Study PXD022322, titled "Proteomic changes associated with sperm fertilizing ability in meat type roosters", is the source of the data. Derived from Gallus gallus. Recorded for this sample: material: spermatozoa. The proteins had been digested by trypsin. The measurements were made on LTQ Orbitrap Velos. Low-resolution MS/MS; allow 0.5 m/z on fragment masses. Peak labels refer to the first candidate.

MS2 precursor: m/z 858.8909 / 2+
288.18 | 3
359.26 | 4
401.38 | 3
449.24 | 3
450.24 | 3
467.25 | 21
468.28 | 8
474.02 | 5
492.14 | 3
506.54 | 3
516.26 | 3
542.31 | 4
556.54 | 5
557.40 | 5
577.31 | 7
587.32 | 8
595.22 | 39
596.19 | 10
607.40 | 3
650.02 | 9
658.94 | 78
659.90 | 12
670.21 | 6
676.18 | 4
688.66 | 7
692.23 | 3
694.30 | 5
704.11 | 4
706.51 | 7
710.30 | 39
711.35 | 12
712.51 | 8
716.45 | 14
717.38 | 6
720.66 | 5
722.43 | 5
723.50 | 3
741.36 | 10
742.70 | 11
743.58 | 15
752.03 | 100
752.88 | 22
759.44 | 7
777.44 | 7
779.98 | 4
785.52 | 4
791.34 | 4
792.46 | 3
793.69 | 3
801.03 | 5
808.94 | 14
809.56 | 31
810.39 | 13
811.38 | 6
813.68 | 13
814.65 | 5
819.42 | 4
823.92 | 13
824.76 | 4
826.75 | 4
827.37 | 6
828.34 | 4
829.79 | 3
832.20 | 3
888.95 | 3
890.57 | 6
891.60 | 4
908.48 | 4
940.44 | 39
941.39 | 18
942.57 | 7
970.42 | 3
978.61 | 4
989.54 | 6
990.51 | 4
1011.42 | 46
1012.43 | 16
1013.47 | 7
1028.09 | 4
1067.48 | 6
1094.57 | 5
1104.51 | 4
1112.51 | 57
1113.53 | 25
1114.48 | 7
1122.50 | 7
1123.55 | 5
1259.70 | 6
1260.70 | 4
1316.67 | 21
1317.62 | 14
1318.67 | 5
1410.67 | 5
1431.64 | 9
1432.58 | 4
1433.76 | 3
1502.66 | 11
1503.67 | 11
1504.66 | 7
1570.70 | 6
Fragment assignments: {"y3": 467.25, "y4": 595.22, "y5": 710.30, "y6": 809.56, "y7": 940.44, "y8": 1011.42, "y9": 1112.51, "y10": 1259.70, "y11": 1316.67, "y11++": 658.94, "y12": 1431.64, "y12++": 716.45, "y13": 1502.66, "y13++": 752.03, "b8": 777.44, "b9": 908.48, "b11": 1122.50, "b13": 1410.67, "b14": 1570.70, "y3-H2O": 449.24, "y3-NH3": 450.24, "y5-H2O": 692.23, "y6-H2O": 791.34, "y11-H2O++": 650.02, "b6-H2O": 587.32, "b8-H2O": 759.44, "b10-H2O": 989.54, "b11-H2O": 1104.51, "y3 isotope": 468.28, "y4 isotope": 596.19, "y5 isotope": 711.35, "y6 isotope": 810.39, "y7 isotope": 941.39, "b10-H2O isotope": 990.51, "y8 isotope": 1012.43, "y9 isotope": 1113.53, "b11 isotope": 1123.55, "y10 isotope": 1260.70, "y11 isotope": 1317.62, "y12 isotope": 1432.58, "y13 isotope": 1503.67}
Top hit: TIADGFTAMVDKC[+57.0215]C[+57.0215]K (prob. 0.99)
PTMs: carbamidomethylation on C13 and carbamidomethylation on C14
Monoisotopic mass: 1715.7681 Da
From protein: Albumin (ALB, P19121)
Residues: 574-588
Organism: Gallus gallus
Stretches of unproven order: T1-I2